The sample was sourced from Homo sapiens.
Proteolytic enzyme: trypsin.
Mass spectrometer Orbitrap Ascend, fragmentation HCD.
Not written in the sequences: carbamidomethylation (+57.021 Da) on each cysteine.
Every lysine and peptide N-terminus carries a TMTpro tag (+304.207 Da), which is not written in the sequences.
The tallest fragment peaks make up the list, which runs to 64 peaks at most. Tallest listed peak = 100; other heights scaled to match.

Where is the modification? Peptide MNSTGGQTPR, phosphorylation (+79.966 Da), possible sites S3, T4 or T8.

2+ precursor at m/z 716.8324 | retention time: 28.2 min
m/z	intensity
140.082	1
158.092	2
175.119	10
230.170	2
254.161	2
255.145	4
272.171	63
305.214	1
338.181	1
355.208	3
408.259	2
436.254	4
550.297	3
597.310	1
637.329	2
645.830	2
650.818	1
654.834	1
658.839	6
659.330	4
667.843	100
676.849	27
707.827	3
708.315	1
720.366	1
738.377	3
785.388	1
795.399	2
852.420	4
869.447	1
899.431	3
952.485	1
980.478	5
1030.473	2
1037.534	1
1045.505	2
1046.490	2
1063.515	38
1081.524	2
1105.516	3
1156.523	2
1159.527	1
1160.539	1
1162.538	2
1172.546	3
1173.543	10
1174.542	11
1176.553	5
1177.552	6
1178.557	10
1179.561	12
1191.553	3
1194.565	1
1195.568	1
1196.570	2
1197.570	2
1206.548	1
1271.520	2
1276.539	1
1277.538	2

Localization to T8 is in line with b4+ at 738.377, b6+ at 852.420 and b7+ at 980.478; localization to T4 is not. Ion(s) b4+ at 738.377, b6+ at 852.420 and b7+ at 980.478: match for T8, no match for S3. With the modification at T8, the peptide reads MNSTGGQT[+79.9663]PR.

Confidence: 0.99
Peak labels: 667.84 -> p-H3PO4++, 272.17 -> y2+, 1063.52 -> b8-H3PO4+, 175.12 -> y1+, 980.48 -> b7+, 255.15 -> y2-NH3+, 436.25 -> b1+, 852.42 -> b6+, 899.43 -> y9-H3PO4+, 550.30 -> b2+, 738.38 -> b4+, 707.83 -> p-H2O++, 355.21 -> y3-H3PO4+, 637.33 -> b3+, 254.16 -> y2-H2O+, 795.40 -> b5+, 408.26 -> a1+, 158.09 -> y1-NH3+, 305.21 -> intact tag, 720.37 -> b4-H2O+, 708.32 -> p-NH3++, 785.39 -> y8-H3PO4+, 952.49 -> a7+, 597.31 -> y6-H3PO4+